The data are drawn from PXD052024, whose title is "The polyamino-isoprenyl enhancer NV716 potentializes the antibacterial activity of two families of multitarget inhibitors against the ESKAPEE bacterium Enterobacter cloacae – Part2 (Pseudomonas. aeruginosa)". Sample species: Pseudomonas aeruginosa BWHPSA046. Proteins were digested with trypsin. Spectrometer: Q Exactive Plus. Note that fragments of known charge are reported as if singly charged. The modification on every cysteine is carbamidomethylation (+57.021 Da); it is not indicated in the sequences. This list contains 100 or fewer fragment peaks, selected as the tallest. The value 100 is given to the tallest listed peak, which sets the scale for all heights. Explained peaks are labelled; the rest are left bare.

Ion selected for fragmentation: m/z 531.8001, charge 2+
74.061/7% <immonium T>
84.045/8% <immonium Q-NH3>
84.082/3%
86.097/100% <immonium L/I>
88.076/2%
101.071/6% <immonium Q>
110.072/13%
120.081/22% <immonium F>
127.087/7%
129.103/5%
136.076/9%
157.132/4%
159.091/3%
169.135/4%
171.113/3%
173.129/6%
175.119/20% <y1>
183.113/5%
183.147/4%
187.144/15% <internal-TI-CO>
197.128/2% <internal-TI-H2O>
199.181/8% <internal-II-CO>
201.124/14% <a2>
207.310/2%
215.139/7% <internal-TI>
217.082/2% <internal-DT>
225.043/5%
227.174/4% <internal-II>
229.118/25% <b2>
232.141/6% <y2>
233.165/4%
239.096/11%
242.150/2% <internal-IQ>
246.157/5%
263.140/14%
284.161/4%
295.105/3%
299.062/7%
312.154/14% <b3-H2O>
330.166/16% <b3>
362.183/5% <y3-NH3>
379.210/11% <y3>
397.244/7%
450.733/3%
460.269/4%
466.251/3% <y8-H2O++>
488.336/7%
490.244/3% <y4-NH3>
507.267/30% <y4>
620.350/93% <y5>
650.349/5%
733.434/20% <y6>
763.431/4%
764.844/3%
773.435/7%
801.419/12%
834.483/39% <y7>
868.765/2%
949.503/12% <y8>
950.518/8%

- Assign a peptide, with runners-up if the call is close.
  LDTIIQFGR [firm, 99%]

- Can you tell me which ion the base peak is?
  At m/z 86.097 the ion is immonium L/I, which denotes the immonium ion of leucine or isoleucine.

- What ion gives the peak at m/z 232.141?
  The peak at m/z 232.141 is assigned to y2, which represents the last 2 residues (GR), charge 1+.